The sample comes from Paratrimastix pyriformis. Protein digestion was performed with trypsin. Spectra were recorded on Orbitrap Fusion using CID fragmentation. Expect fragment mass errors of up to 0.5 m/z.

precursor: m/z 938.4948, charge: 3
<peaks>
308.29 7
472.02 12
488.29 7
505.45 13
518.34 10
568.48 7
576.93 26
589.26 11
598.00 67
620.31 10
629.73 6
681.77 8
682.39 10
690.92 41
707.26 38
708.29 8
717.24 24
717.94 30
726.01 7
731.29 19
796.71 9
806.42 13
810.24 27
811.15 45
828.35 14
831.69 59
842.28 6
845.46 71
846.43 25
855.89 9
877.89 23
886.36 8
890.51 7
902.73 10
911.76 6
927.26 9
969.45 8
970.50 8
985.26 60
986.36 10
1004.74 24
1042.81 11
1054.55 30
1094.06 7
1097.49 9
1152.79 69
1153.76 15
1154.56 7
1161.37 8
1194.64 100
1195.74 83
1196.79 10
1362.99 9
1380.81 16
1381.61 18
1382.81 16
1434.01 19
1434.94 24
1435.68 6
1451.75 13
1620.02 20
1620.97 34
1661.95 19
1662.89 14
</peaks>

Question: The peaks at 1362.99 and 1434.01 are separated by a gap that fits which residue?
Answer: The interval measures 71.02 and matches alanine (A), residue mass 71.04.

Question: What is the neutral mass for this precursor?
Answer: 2812.463 Da, where the mass equals 3 times (m/z − 1.00728).

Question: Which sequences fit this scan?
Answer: [TMT6plex]-YPLQNPPLPLAWPQYVSDC[Carbamidomethyl]GIR (very high, 99%)

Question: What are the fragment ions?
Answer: 1194.64 y10+ | 1195.74 y10+ isotope | 845.46 b5+ | 1152.79 b8+ | 598.00 y10++ | 985.26 y17++ | 831.69 y14++ | 690.92 y11++ | 707.26 y6+ | 1054.55 b16++ | 576.93 b8++ | 846.43 b5+ isotope | 1004.74 b15++ | 1620.02 b12+ | 1434.01 b11+ | 1661.95 y14+ | 731.29 b4+ | 1380.81 y11+ | 1153.76 b8+ isotope | 1662.89 y14+ isotope | 806.42 y7+ | 505.45 y4+ | 1451.75 y12+ | 472.02 b6++ | 620.31 y5+ | 1362.99 b10+ | 1097.49 y9+ | 969.45 y8+ | 708.29 y6+ isotope | 488.29 y4-NH3+